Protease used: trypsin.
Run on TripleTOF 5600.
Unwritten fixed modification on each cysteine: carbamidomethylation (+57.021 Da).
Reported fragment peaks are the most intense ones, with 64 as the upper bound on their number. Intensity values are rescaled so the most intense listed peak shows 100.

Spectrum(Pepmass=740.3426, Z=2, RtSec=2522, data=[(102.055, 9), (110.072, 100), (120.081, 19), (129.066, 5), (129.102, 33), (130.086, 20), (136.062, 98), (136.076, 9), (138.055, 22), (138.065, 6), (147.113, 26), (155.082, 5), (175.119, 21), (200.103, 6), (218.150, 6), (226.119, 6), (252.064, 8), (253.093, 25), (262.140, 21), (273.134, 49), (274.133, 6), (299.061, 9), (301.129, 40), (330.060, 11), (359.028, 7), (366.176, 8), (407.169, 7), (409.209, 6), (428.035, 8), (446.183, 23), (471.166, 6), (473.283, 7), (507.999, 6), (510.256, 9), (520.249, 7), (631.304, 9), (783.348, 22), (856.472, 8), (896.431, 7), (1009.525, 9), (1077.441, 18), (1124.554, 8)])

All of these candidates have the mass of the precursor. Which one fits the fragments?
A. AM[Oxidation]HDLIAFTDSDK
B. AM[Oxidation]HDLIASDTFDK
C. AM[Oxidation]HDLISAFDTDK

B
Tally of matched b and y ions: 8 for A, 10 for B and 8 for C.

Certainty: 0.99
Peaks accounted for:
m/z 110.072: imm(H)
m/z 129.102: y1-H2O
m/z 147.113: y1
m/z 783.348: y7
m/z 262.140: y2
m/z 130.086: y1-NH3
m/z 120.081: imm(F)
m/z 1009.525: y9
m/z 631.304: y11²⁺
m/z 510.256: y4
m/z 1124.554: y10
m/z 366.176: int HDL
m/z 520.249: b5-CH4SO
m/z 407.169: b4-CH4SO
m/z 896.431: y8
m/z 471.166: b4
m/z 409.209: y3
m/z 155.082: b2-CH4SO